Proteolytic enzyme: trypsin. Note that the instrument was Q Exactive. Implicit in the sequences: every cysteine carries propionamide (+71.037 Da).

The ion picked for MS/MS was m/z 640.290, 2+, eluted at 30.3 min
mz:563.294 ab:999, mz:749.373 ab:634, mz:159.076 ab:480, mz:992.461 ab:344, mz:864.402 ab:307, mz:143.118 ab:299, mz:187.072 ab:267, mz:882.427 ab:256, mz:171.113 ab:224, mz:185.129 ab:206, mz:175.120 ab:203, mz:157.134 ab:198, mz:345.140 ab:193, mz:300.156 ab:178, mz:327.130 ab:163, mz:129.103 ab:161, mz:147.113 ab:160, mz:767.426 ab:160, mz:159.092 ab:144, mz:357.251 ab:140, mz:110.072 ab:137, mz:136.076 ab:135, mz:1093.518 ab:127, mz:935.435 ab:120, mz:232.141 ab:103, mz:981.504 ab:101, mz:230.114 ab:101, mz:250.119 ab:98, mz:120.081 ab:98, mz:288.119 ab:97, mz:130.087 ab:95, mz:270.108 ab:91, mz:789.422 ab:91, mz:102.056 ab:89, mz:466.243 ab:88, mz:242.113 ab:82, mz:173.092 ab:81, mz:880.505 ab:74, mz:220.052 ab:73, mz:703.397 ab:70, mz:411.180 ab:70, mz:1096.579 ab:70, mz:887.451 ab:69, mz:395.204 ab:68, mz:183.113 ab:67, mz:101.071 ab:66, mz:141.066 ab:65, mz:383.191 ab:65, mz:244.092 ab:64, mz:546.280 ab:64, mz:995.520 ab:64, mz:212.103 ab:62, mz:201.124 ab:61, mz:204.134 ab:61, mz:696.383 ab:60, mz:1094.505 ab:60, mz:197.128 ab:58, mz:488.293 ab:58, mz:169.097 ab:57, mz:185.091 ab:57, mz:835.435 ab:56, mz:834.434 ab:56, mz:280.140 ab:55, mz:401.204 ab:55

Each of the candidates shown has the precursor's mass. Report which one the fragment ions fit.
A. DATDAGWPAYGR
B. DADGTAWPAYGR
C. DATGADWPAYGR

C
Compare the matched b and y ions: 10 for A, 8 for B and 13 for C.

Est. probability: 0.99
Explained peaks: 136.08 imm(Y) | 159.08 a2 | 159.09 imm(W) | 169.10 PA internal | 173.09 AT internal | 175.12 y1 | 187.07 b2 | 212.10 ATG-H2O internal | 230.11 ATG internal | 232.14 y2 | 244.09 GAD internal | 270.11 b3-H2O | 288.12 b3 | 327.13 b4-H2O | 345.14 b4 | 395.20 y3 | 466.24 y4 | 563.29 y5 | 749.37 y6 | 864.40 y7 | 935.44 y8 | 992.46 y9 | 1093.52 y10
Probable second peptide in the scan: LADTIAAHMPLK (2+), giving 147.11 y1 | 185.13 b2 | 300.16 b3 | 357.25 y3 | 401.20 b4 | 488.29 y4 | 696.38 y6 | 767.43 y7 | 880.51 y8 | 1096.58 y10